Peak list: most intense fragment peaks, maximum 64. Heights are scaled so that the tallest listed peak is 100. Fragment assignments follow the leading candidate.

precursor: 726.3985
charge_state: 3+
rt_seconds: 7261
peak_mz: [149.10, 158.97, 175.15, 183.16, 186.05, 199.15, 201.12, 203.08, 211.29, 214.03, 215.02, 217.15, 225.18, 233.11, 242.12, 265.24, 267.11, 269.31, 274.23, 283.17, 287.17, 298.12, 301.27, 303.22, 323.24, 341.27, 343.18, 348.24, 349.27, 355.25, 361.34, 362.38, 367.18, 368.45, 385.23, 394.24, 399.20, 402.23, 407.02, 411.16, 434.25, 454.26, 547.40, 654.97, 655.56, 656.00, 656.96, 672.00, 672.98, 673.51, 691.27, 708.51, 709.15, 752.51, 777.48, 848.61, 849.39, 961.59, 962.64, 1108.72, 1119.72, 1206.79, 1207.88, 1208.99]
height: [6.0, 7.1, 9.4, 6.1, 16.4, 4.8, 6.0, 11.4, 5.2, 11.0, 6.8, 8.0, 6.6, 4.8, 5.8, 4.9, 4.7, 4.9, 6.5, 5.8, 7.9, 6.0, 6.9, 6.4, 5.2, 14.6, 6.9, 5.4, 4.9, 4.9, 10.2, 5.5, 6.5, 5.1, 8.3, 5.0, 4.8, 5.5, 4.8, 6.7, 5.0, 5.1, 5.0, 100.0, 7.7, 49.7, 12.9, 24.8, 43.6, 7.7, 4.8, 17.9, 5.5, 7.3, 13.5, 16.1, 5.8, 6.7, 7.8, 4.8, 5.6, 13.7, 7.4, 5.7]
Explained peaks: 175.15 = y1 | 303.22 = y3 | 434.25 = y4 | 547.40 = y5 | 777.48 = y7 | 848.61 = y8 | 961.59 = y9 | 1119.72 = y11 | 1206.79 = y12 | 214.03 = b2 | 361.34 = b3 | 343.18 = b3-H2O | 186.05 = a2 | 1207.88 = y12 isotope
Match: NVFISPLSISSALAMVLMGAR
Match confidence: 75%
Other contenders: NVFISPLSLSSALAMVLMGAR (confidence 25%)
The sequence fits with Ile and with Leu.

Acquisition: Enzyme: trypsin. The fragments were produced by HCD. Fragment tolerance: 0.5 m/z.